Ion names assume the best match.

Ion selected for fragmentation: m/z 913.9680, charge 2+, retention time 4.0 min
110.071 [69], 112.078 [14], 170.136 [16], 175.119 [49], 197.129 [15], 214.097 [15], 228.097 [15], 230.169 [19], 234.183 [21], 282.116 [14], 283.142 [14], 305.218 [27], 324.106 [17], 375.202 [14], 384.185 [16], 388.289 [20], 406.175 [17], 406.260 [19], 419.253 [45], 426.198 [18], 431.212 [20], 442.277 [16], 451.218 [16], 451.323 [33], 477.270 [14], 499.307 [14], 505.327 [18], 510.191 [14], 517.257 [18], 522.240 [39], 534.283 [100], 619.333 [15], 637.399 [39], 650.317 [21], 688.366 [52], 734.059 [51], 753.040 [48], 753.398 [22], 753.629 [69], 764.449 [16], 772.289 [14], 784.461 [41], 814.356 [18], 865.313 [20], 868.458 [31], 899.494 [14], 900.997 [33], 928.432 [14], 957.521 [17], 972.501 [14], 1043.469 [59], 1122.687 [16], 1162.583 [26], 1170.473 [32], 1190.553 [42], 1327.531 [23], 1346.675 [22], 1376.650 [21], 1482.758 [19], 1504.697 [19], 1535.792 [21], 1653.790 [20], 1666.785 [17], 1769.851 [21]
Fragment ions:
451.323,y(1)
637.399,y(2)
784.461,y(3)
899.494,y(4)
419.253,b(1)
534.283,b(2)
928.432,b(5)
1043.469,b(6)
522.240,b(6)(2+)
1190.553,b(7)
517.257,b(2)-NH3
510.191,internal DHQE
110.071,imm H
Best match: (tmtpro)-NDHQEDFWK(tmtpro)
Match probability: 99%
Mods: a TMTpro tag on the N-terminus and a TMTpro tag on K9
Calculated monoisotopic mass: 1825.9244 Da
Precursor error: -1.6 ppm
Bonds covered: 6 of 8
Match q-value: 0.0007
Taxon: Homo sapiens
Neutral mass: 1825.921 Da

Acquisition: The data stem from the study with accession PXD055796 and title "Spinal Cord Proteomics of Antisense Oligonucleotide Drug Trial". The sample is from Homo sapiens. Experimental condition: run type: fraction series; material: spinal cord tissue; extract: high-pH reversed-phase peptide fraction; fraction: 60. Peptides were produced with trypsin as the protease. The spectra come from Orbitrap Astral, and fragmentation was by HCD.